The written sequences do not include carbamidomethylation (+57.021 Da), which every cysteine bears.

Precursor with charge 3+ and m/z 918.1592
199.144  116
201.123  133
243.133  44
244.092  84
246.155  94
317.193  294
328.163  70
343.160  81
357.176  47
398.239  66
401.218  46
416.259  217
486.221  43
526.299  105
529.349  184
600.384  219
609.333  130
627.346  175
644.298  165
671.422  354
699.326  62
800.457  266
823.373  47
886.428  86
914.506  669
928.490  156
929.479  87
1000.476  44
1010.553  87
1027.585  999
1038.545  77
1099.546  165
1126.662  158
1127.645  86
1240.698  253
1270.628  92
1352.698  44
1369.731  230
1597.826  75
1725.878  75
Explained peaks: y2 +AR 246.155, y3 +A 317.193, y4 +V 416.259, y5 +L 529.349, y6 +A 600.384, y7 +A 671.422, y8 +E 800.457, y9 +N 914.506, y10 +L 1027.585, y11 +V 1126.662, y12 +N 1240.698, y13 +E 1369.731, y15 +DL 1597.826, b2 +VV 199.144, b4 +AQ 398.239, b5 +Q 526.299, b6 +T 627.346, b9 +PGF 928.490, b13 1270.628, b17 1725.878, y10-17 1010.553, y13-17 1352.698, b6-18 609.333, LE internal 243.133, EN internal 244.092, AQQ internal 328.163, ENV internal 343.160, LEN internal 357.176, PGFV internal 401.218
Possible identities:
* VVAQQTPGFVGADLENVLNEAALVAAR	0.99
Monoisotopic mass: 2751.4555 Da
Mass error: +0.1 ppm
From protein: ATP-dependent zinc metalloprotease FtsH (ftsH, A0AAX1K1F0)
Location: 382-408
Precursor neutral mass: 2751.456 Da

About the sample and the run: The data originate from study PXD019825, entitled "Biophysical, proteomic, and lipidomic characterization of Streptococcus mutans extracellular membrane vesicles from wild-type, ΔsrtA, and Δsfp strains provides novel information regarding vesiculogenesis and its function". Taxonomy: Streptococcus mutans serotype C. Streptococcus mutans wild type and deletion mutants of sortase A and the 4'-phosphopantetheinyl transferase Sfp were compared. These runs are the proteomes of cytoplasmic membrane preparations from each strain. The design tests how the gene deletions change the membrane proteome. Sample conditions: material: cytoplasmic membrane; medium: Terleckyj defined medium; genotype: srtA deletion. Enzyme used for proteolysis: trypsin. Measurements were performed with Q Exactive HF as the instrument.